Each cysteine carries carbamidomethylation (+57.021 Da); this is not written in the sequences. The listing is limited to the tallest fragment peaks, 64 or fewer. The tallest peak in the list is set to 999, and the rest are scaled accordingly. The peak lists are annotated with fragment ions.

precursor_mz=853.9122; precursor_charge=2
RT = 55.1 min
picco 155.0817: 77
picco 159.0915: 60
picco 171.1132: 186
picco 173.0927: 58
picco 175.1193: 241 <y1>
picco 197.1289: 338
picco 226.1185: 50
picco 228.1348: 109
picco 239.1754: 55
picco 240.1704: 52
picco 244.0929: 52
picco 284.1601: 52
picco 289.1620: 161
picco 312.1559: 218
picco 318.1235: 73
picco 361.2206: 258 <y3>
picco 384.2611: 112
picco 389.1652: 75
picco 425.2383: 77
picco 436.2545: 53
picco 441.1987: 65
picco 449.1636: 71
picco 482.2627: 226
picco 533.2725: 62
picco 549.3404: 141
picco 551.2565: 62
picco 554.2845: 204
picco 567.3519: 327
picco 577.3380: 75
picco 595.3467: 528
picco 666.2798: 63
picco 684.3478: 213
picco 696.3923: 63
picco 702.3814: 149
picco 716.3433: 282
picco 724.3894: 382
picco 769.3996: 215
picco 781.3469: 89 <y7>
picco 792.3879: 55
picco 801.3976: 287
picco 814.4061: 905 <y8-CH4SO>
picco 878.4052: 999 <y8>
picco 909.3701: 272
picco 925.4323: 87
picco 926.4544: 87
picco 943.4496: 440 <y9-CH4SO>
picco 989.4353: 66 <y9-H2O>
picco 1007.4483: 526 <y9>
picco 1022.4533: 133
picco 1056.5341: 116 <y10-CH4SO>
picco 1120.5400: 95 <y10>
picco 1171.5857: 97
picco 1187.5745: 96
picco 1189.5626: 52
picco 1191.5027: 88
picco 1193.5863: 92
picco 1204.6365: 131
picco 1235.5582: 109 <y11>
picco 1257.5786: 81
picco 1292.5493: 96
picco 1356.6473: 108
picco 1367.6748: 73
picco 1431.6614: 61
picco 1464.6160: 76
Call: CVLVDLEPGTM(+15.99)DSVR, probability 98%
Modified residues: oxidation on M11 | Monoisotopic mass: 1705.8015 Da | Precursor mass error: +4.9 ppm

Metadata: The proteins had been digested by trypsin. Which instrument? Q Exactive.